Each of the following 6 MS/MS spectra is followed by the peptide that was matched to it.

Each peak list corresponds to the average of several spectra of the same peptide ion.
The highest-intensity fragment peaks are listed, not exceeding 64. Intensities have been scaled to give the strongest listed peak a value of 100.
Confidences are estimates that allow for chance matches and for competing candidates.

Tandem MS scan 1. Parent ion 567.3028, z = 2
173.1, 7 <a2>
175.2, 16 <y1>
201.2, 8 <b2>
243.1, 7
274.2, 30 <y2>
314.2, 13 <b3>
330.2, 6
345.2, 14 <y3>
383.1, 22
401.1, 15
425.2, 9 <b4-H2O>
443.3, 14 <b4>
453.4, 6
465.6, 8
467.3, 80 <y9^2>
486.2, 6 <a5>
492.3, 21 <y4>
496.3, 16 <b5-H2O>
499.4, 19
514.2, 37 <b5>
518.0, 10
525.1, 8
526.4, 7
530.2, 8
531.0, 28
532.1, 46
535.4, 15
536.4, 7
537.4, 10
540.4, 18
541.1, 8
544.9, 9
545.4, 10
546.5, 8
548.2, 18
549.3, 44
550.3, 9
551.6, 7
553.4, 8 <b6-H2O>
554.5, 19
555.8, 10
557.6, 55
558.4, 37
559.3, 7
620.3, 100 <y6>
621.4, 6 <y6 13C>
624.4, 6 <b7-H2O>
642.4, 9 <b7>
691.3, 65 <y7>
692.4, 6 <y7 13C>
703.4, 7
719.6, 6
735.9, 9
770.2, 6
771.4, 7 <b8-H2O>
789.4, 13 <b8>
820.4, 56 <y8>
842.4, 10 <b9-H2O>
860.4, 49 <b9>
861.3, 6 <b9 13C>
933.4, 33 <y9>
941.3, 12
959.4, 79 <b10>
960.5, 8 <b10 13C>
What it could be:
1. SIIEAGAM[+15.9949]AVR, confident
Share of listed intensity explained: 58%; Cleavages seen: 8 of 10; From protein: T-complex protein 1 subunit alpha (cct1, O94501); Species: Schizosaccharomyces pombe; Stretches of unproven order: S1-I2, G6-A7

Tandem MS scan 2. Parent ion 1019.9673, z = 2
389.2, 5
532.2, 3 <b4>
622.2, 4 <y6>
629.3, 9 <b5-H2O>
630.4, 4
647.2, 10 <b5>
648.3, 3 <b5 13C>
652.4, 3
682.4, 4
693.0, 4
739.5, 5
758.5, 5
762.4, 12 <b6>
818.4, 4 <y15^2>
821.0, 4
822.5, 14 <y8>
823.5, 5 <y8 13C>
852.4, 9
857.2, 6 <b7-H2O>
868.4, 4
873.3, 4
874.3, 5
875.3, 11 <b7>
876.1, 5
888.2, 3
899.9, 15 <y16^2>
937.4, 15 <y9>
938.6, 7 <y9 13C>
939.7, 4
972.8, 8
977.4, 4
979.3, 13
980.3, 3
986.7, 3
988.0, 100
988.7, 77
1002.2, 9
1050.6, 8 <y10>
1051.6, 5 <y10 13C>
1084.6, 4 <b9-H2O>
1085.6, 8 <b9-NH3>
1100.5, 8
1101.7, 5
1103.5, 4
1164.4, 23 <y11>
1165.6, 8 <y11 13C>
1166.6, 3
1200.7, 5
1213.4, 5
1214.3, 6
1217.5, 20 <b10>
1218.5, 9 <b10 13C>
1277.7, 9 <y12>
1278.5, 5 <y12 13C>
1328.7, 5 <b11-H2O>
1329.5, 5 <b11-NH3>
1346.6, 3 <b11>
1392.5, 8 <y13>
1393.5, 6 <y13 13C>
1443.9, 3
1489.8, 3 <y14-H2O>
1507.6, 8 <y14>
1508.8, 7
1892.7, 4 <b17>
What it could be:
1. Q[-17.0265]EYKDDINLDEASAM[+15.9949]AVK, confident
Share of listed intensity explained: 44%; Cleavages seen: 12 of 17; From protein: Probable proteasome subunit alpha type-3 (SPAC13C5.01c, Q09682); Species: Schizosaccharomyces pombe; Stretches of unproven order: Q1-E2, S13-V17

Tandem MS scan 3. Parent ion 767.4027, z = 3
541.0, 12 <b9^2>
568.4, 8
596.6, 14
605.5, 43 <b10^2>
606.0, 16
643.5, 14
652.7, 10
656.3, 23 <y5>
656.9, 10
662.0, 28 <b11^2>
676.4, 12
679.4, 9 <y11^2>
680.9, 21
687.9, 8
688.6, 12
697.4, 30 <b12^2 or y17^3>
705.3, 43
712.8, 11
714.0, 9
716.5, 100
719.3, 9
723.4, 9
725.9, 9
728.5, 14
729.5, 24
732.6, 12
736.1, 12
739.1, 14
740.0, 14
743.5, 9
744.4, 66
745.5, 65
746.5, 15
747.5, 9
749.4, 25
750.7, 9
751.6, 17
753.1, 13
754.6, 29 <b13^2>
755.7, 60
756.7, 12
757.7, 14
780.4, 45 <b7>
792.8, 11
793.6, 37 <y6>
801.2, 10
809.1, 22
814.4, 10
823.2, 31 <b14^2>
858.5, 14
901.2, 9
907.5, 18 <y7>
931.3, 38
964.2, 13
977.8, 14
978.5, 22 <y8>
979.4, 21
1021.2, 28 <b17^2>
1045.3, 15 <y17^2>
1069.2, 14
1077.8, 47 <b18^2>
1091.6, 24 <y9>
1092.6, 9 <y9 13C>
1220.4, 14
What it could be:
1. NPSLRPDYHELANHPWLLK, confident
Share of listed intensity explained: 33%; Cleavages seen: 11 of 18; From protein: Protein kinase wis1 (wis1, P33886); Species: Schizosaccharomyces pombe; Stretches of unproven order: N1-P2, S3-D7, P15-L17

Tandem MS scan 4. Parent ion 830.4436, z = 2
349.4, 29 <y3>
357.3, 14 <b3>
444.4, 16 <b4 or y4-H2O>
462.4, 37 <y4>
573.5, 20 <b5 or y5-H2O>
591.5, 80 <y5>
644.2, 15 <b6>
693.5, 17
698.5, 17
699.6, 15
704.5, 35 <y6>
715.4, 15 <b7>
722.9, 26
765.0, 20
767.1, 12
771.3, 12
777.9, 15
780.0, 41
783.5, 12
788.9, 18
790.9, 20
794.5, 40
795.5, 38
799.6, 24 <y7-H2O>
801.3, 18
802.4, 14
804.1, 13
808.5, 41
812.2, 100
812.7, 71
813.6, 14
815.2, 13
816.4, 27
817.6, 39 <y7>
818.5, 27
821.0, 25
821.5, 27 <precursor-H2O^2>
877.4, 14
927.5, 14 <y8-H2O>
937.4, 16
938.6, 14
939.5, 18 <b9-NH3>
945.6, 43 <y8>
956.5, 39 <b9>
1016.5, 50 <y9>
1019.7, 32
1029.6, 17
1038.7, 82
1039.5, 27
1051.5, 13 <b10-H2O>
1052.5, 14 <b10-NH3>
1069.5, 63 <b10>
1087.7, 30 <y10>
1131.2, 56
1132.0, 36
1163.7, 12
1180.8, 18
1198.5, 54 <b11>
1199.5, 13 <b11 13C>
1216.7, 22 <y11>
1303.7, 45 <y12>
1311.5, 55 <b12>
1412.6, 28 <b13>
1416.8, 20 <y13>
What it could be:
1. NELSEAAQLLELTTK, confident
Share of listed intensity explained: 47%; Cleavages seen: 12 of 14; From protein: Putative ATP-dependent RNA helicase ucp12 (ucp12, O94536); Species: Schizosaccharomyces pombe; Stretches of unproven order: N1-E2, T14-K15

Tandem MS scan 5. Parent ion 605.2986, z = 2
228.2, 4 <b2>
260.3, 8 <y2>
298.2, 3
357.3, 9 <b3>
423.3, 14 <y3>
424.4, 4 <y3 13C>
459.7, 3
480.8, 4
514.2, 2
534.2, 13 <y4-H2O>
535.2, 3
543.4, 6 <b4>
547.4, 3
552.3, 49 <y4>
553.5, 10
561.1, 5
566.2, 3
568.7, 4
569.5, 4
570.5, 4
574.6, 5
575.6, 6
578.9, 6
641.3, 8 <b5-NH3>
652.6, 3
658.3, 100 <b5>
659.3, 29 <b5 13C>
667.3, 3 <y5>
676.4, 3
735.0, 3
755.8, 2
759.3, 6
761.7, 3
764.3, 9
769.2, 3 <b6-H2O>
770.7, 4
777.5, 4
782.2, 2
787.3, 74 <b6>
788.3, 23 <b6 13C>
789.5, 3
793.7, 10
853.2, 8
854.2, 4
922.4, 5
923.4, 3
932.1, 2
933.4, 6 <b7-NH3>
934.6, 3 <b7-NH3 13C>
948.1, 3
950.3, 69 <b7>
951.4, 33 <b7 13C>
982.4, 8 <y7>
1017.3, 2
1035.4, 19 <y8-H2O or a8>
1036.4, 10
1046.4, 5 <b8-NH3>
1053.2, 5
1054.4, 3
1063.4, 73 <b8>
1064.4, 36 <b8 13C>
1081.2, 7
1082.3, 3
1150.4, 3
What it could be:
1. RAEWDEYLK, confident
Share of listed intensity explained: 77%; Cleavages seen: 7 of 8; From protein: Probable 5-methyltetrahydropteroyltriglutamate--homocysteine methyltransferase (met26, Q9UT19); Species: Schizosaccharomyces pombe; Stretches of unproven order: R1-A2

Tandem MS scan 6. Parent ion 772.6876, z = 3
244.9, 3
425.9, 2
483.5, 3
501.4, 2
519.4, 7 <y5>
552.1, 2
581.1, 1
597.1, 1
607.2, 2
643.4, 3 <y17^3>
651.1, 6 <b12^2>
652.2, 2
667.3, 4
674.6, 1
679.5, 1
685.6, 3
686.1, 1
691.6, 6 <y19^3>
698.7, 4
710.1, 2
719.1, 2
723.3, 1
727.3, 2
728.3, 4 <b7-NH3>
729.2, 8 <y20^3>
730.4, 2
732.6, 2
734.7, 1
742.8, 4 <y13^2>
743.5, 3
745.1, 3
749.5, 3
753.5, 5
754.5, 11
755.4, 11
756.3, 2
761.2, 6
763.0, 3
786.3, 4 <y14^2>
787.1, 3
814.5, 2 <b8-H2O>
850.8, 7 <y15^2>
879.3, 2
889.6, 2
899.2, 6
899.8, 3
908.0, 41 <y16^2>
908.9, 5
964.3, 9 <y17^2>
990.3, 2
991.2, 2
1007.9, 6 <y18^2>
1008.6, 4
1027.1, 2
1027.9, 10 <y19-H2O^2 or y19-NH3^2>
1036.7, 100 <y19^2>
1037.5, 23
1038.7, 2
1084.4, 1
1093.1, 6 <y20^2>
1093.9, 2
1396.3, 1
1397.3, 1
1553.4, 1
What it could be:
1. MIGSINESPIEEHMNDSPSTK, confident
Share of listed intensity explained: 59%; Cleavages seen: 10 of 20; From protein: Sexual differentiation process protein isp4 (isp4, P40900); Species: Schizosaccharomyces pombe; Stretches of unproven order: P9-E12, H13-D16, S17-K21

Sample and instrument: The analysed material came from Schizosaccharomyces pombe. Fragmented by CID. Fragment masses are of low resolution, good to about 0.5 m/z.